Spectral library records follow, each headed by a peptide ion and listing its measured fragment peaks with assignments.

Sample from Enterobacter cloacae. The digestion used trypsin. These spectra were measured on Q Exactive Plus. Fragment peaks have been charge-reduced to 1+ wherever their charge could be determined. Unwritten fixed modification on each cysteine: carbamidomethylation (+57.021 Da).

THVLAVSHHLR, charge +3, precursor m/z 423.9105
<pre>
m/z:104.054, y:7
m/z:110.072, y:84, ann:imm. H
m/z:115.087, y:19
m/z:120.081, y:11
m/z:127.087, y:8
m/z:129.103, y:28
m/z:130.087, y:9
m/z:136.076, y:8
m/z:143.082, y:16
m/z:143.118, y:7
m/z:147.113, y:19
m/z:157.134, y:7, ann:internal LA-CO
m/z:166.062, y:11
m/z:167.093, y:24
m/z:175.119, y:44, ann:y1
m/z:185.129, y:10, ann:internal LA
m/z:185.165, y:31, ann:internal VL-CO
m/z:195.088, y:33
m/z:200.104, y:6
m/z:204.078, y:5
m/z:209.140, y:10, ann:internal HV-CO
m/z:211.121, y:11, ann:a2
m/z:213.135, y:11, ann:y3²⁺
m/z:213.160, y:27, ann:internal VL
m/z:221.104, y:8, ann:b2-H2O
m/z:222.088, y:16
m/z:237.135, y:7, ann:internal HV
m/z:239.114, y:79, ann:b2
m/z:242.633, y:6
m/z:246.157, y:7
m/z:249.161, y:6
m/z:278.153, y:5
m/z:284.197, y:13, ann:internal VLA
m/z:288.204, y:22, ann:y2
m/z:310.177, y:7
m/z:322.163, y:6
m/z:338.184, y:23, ann:b3
m/z:366.217, y:5
m/z:401.735, y:14
m/z:402.229, y:18
m/z:431.237, y:15
m/z:451.267, y:8, ann:b4
m/z:474.269, y:19
m/z:475.272, y:28
m/z:522.304, y:14, ann:b5
m/z:546.261, y:10
m/z:562.322, y:51, ann:y4
m/z:603.329, y:8
m/z:627.280, y:6
m/z:631.341, y:7, ann:y5-H2O
m/z:643.316, y:16
m/z:649.353, y:100, ann:y5
m/z:660.388, y:15
m/z:686.367, y:20
m/z:703.391, y:13
m/z:744.377, y:13
m/z:748.423, y:51, ann:y6
m/z:757.402, y:5
m/z:819.461, y:92, ann:y7
m/z:914.528, y:5, ann:y8-H2O
m/z:932.546, y:50, ann:y8
m/z:1031.614, y:23, ann:y9
m/z:1168.674, y:68, ann:y10
m/z:1225.585, y:6
</pre>
Match probability: 0.99

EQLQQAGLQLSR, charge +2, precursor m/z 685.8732
<pre>
m/z:101.072, y:18, ann:imm. Q
m/z:102.056, y:14, ann:a1
m/z:110.072, y:25
m/z:120.081, y:16
m/z:127.087, y:9
m/z:129.066, y:19, ann:internal AG
m/z:129.103, y:31
m/z:130.087, y:8
m/z:131.118, y:8
m/z:136.076, y:22
m/z:143.118, y:12
m/z:147.077, y:9
m/z:147.113, y:20
m/z:165.069, y:6
m/z:175.119, y:30, ann:y1
m/z:201.124, y:33, ann:internal LS
m/z:212.104, y:6
m/z:229.118, y:13
m/z:230.114, y:7, ann:a2
m/z:240.098, y:43, ann:b2-H2O
m/z:240.134, y:7
m/z:241.081, y:10, ann:b2-NH3
m/z:242.150, y:26, ann:internal QL
m/z:257.124, y:10, ann:internal QQ
m/z:258.109, y:45, ann:b2
m/z:262.151, y:21, ann:y2
m/z:276.102, y:7
m/z:310.176, y:11
m/z:325.188, y:14
m/z:353.182, y:31, ann:b3-H2O
m/z:359.026, y:11
m/z:361.198, y:12
m/z:370.209, y:13, ann:internal QLQ
m/z:371.191, y:11, ann:b3
m/z:375.235, y:13, ann:y3
m/z:376.154, y:6
m/z:381.214, y:9
m/z:481.241, y:10, ann:b4-H2O
m/z:496.241, y:13
m/z:503.298, y:20, ann:y4
m/z:609.308, y:16
m/z:616.377, y:8, ann:y5
m/z:673.401, y:71, ann:y6
m/z:680.328, y:8
m/z:720.350, y:8
m/z:737.373, y:15
m/z:744.438, y:84, ann:y7
m/z:769.349, y:9
m/z:855.476, y:18, ann:y8-NH3
m/z:866.428, y:21
m/z:872.497, y:100, ann:y8
m/z:966.490, y:7
m/z:977.462, y:11
m/z:982.543, y:19, ann:y9-H2O
m/z:983.529, y:12, ann:y9-NH3
m/z:994.483, y:16
m/z:1000.554, y:61, ann:y9
m/z:1077.513, y:11
m/z:1106.484, y:6
m/z:1113.641, y:48, ann:y10
m/z:1115.584, y:12
m/z:1141.515, y:13
m/z:1305.637, y:6
m/z:1371.726, y:34
</pre>
Match probability: 0.99

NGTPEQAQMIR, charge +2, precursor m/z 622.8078
<pre>
m/z:86.097, y:6, ann:imm. L/I
m/z:101.072, y:3, ann:imm. Q
m/z:102.056, y:4, ann:imm. E
m/z:110.072, y:5
m/z:120.082, y:2
m/z:129.103, y:4
m/z:136.076, y:8
m/z:141.103, y:3
m/z:147.113, y:3
m/z:159.078, y:3, ann:internal GT
m/z:169.134, y:7
m/z:172.072, y:8, ann:b2
m/z:173.057, y:2
m/z:175.120, y:9, ann:y1
m/z:183.114, y:3
m/z:193.098, y:2
m/z:197.130, y:2
m/z:199.051, y:16
m/z:199.109, y:3, ann:internal TP
m/z:200.140, y:12
m/z:207.088, y:2
m/z:216.100, y:3
m/z:221.093, y:13
m/z:227.103, y:5, ann:internal PE
m/z:255.110, y:4, ann:b3-H2O
m/z:256.093, y:6, ann:b3-NH3
m/z:264.111, y:3
m/z:273.121, y:8, ann:b3
m/z:310.140, y:3
m/z:338.183, y:3
m/z:355.164, y:4, ann:internal PEQ
m/z:388.232, y:3
m/z:419.243, y:3, ann:y3
m/z:427.174, y:3
m/z:478.243, y:2, ann:y8-NH3²⁺
m/z:518.214, y:2
m/z:528.273, y:5, ann:y9-H2O²⁺
m/z:537.277, y:2, ann:y9²⁺
m/z:547.308, y:4, ann:y4
m/z:618.343, y:9, ann:y5
m/z:647.338, y:3
m/z:659.349, y:4
m/z:719.857, y:2
m/z:720.369, y:2
m/z:730.389, y:2
m/z:746.402, y:18, ann:y6
m/z:772.435, y:5
m/z:787.448, y:2
m/z:841.420, y:2
m/z:858.447, y:14
m/z:875.444, y:8, ann:y7
m/z:901.478, y:5
m/z:909.477, y:5
m/z:957.554, y:2
m/z:972.496, y:100, ann:y8
m/z:999.557, y:2
m/z:1011.528, y:2
m/z:1029.536, y:3
m/z:1056.514, y:4, ann:y9-NH3
m/z:1065.501, y:3
m/z:1191.572, y:3
m/z:1574.872, y:3
m/z:1918.032, y:5
m/z:1961.043, y:3
</pre>
Match probability: 0.99

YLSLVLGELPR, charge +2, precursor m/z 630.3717
<pre>
m/z:87.101, y:4
m/z:101.072, y:10
m/z:102.056, y:14, ann:imm. E
m/z:110.072, y:10
m/z:120.081, y:22
m/z:127.087, y:15
m/z:129.103, y:18
m/z:130.087, y:4
m/z:136.076, y:81, ann:imm. Y
m/z:143.118, y:20, ann:internal LG-CO
m/z:147.077, y:6
m/z:147.113, y:7
m/z:157.134, y:7
m/z:159.093, y:6
m/z:171.113, y:12, ann:internal LG
m/z:173.129, y:9, ann:internal LS-CO
m/z:175.119, y:26, ann:y1
m/z:183.113, y:6, ann:internal LS-H2O
m/z:185.129, y:6
m/z:185.165, y:6, ann:internal LV-CO
m/z:197.129, y:5
m/z:199.182, y:5
m/z:200.104, y:4
m/z:201.124, y:22, ann:internal LS
m/z:213.161, y:4, ann:internal LV
m/z:215.140, y:4
m/z:228.135, y:6
m/z:229.117, y:6
m/z:231.114, y:5
m/z:240.172, y:9
m/z:244.130, y:38
m/z:249.124, y:7
m/z:249.160, y:55, ann:a2
m/z:254.150, y:5
m/z:255.147, y:9, ann:y2-NH3
m/z:272.173, y:10, ann:y2
m/z:277.155, y:27, ann:b2
m/z:296.200, y:4
m/z:299.173, y:4
m/z:300.155, y:8, ann:internal LGE
m/z:300.192, y:5, ann:internal SLV
m/z:346.178, y:21, ann:b3-H2O
m/z:364.188, y:18, ann:b3
m/z:385.254, y:11, ann:y3
m/z:425.262, y:5
m/z:430.230, y:8
m/z:459.261, y:9, ann:b4-H2O
m/z:514.299, y:6, ann:y4
m/z:545.343, y:8
m/z:546.346, y:16
m/z:559.321, y:4
m/z:571.321, y:58, ann:y5
m/z:639.358, y:6
m/z:660.370, y:4
m/z:661.367, y:16
m/z:684.406, y:78, ann:y6
m/z:761.423, y:8
m/z:762.420, y:28
m/z:783.475, y:50, ann:y7
m/z:861.487, y:17
m/z:896.562, y:18, ann:y8
m/z:983.590, y:100, ann:y9
m/z:985.583, y:4
m/z:1090.596, y:5
</pre>
Match probability: 0.99

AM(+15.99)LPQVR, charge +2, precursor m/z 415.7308
<pre>
m/z:70.066, y:22, ann:imm. P
m/z:72.082, y:10, ann:imm. V
m/z:73.048, y:6
m/z:74.061, y:8
m/z:84.045, y:3, ann:imm. Q-NH3
m/z:84.082, y:8
m/z:86.097, y:45, ann:imm. L/I
m/z:91.058, y:25
m/z:101.072, y:4, ann:imm. Q
m/z:110.072, y:4
m/z:120.081, y:3
m/z:127.087, y:6
m/z:129.103, y:9
m/z:136.076, y:3
m/z:138.055, y:60
m/z:139.087, y:6
m/z:141.066, y:4
m/z:147.113, y:4
m/z:155.082, y:18, ann:b2-CH4SO
m/z:157.134, y:5
m/z:158.092, y:4, ann:y1-NH3
m/z:167.082, y:4
m/z:173.129, y:5
m/z:175.119, y:20, ann:y1
m/z:182.129, y:5
m/z:183.114, y:3
m/z:185.129, y:3
m/z:187.145, y:3
m/z:197.129, y:3
m/z:200.139, y:4
m/z:202.054, y:28
m/z:210.124, y:5
m/z:215.139, y:3
m/z:219.080, y:49, ann:b2
m/z:226.119, y:3, ann:internal PQ
m/z:233.132, y:7
m/z:238.119, y:30
m/z:240.122, y:3
m/z:240.171, y:3
m/z:244.165, y:3
m/z:268.165, y:3, ann:b3-CH4SO
m/z:274.188, y:8, ann:y2
m/z:325.189, y:3, ann:internal PQV
m/z:326.966, y:3
m/z:332.164, y:3, ann:b3
m/z:344.976, y:50
m/z:348.215, y:3
m/z:359.168, y:3
m/z:376.195, y:4
m/z:389.214, y:4
m/z:482.270, y:4, ann:y4-NH3
m/z:488.282, y:7
m/z:490.280, y:3
m/z:499.300, y:100, ann:y4
m/z:590.326, y:9
m/z:591.330, y:29
m/z:601.370, y:8
m/z:612.385, y:60, ann:y5
m/z:644.355, y:3
m/z:646.355, y:7
m/z:662.367, y:6
m/z:672.352, y:3
m/z:717.393, y:5
m/z:766.458, y:10
</pre>
Match probability: 0.90